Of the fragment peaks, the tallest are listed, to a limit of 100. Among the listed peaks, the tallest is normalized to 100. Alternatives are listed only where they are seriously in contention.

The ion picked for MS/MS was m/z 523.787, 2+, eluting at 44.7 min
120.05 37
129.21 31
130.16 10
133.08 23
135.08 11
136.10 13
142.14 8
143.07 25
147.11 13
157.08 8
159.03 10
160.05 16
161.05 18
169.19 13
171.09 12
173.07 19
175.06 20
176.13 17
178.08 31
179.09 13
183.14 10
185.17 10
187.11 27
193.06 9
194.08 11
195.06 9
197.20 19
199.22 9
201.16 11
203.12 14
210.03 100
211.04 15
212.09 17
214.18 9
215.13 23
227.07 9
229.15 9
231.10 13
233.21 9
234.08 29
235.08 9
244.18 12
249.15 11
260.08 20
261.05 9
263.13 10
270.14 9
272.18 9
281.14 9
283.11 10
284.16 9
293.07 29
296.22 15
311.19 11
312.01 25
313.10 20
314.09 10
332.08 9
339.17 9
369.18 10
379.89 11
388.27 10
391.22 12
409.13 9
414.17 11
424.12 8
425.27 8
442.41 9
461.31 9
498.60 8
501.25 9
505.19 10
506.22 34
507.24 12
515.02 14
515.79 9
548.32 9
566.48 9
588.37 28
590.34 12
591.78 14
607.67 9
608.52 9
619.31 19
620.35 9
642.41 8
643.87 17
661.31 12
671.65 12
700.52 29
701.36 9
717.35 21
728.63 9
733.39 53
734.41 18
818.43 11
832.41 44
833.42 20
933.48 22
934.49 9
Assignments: 175.06: y1 +R | 391.22: y3 +CI | 506.22: y4 +D | 619.31: y5 +L | 733.39: y6 +N | 832.41: y7 +V | 933.48: y8 +T | 215.13: b2 +LT | 157.08: y1-H2O | 270.14: y2-H2O | 197.20: b2-H2O | 296.22: b3-H2O | 187.11: a2 | 515.02: p-H2O++ | 507.24: y4 M+1 | 620.35: y5 M+1 | 734.41: y6 M+1 | 833.42: y7 M+1 | 934.49: y8 M+1
Candidates, best first:
1. LTVNLDCIR | 85%
2. LTVNLDCLR | 15%
Modified residues: none | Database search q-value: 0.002 | Measured neutral mass: 1045.559 Da | Stretches of unproven order: C7-I8

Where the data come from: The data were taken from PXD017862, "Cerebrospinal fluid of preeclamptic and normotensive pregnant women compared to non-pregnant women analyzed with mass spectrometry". The sample was sourced from Homo sapiens. Conditions of this sample: material: cerebrospinal fluid; clinical group: non-pregnant. Digested with trypsin. Acquisition details: instrument Orbitrap Fusion Lumos, fragmentation HCD. The fragment scans are low resolution (about ±0.5 m/z).